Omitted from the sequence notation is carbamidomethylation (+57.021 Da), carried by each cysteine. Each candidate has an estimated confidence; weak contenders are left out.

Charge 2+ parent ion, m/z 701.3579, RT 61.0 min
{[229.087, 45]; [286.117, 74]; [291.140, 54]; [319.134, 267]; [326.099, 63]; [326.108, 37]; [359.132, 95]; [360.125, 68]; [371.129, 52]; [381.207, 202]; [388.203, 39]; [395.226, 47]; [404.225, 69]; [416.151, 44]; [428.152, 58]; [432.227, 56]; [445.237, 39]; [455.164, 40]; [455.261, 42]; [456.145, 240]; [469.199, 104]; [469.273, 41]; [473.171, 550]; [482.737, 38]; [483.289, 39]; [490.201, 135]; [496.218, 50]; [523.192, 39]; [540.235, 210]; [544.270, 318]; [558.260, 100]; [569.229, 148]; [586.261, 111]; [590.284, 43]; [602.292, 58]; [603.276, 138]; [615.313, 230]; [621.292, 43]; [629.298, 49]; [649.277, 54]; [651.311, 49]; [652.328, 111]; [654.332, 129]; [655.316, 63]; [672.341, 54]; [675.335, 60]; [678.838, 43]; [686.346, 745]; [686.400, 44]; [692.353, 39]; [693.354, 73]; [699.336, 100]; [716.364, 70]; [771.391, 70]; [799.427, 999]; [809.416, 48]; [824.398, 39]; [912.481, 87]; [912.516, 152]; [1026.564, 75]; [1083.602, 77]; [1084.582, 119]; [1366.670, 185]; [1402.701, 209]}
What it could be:
  GNFGNILAAYYAK - 99%
Theoretical neutral mass: 1400.7089 Da
Precursor error: -5.4 ppm
Share of listed intensity explained: 56%
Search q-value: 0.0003
Measured neutral mass: 1400.701 Da
Specificity: one end was not made by the enzyme
Fragment annotation: {"y3": 381.207, "y4": 544.270, "y5": 615.313, "y6": 686.346, "y7": 799.427, "y8": 912.516, "y9": 1026.564, "y10": 1083.602, "b3": 319.134, "b5": 490.201, "b6": 603.276, "b7": 716.364, "b4-NH3": 359.132, "b5-NH3": 473.171, "b6-NH3": 586.261, "b7-NH3": 699.336, "a3": 291.140, "parent-H2O(2+)": 692.353}

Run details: The protease used was trypsin.